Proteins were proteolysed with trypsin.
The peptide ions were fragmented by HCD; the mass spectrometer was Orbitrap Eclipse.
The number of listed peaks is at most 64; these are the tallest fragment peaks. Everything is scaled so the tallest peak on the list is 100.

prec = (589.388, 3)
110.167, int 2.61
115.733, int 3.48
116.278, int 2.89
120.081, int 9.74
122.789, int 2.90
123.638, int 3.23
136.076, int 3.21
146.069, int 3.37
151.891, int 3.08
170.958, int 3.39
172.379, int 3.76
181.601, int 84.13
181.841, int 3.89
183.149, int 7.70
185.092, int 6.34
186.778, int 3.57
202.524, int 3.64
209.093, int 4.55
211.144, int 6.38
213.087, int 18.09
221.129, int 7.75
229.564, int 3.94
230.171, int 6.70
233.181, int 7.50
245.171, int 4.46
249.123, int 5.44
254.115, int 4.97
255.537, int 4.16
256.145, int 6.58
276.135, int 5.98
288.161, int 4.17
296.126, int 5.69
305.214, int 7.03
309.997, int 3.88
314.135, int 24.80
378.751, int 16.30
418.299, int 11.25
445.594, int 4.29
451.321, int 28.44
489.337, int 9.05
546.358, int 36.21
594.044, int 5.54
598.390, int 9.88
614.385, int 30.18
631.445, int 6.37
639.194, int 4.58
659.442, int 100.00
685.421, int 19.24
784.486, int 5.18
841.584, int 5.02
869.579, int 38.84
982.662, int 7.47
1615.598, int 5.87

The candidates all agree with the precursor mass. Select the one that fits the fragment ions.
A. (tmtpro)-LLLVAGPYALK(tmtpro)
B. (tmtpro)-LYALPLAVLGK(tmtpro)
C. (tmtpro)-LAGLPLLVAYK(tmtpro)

(tmtpro)-LAGLPLLVAYK(tmtpro), labeled C.

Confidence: near certain, 99%
Fragment assignments: {"y1": 451.321, "y2": 614.385, "y3": 685.421, "y4": 784.486, "b1": 418.299, "b2": 489.337, "b3": 546.358, "b4": 659.442, "b6": 869.579, "b7": 982.662, "a4": 631.445, "a6": 841.584, "int LP-CO": 183.149, "int LP": 211.144, "imm Y": 136.076, "cleaved tag": 305.214}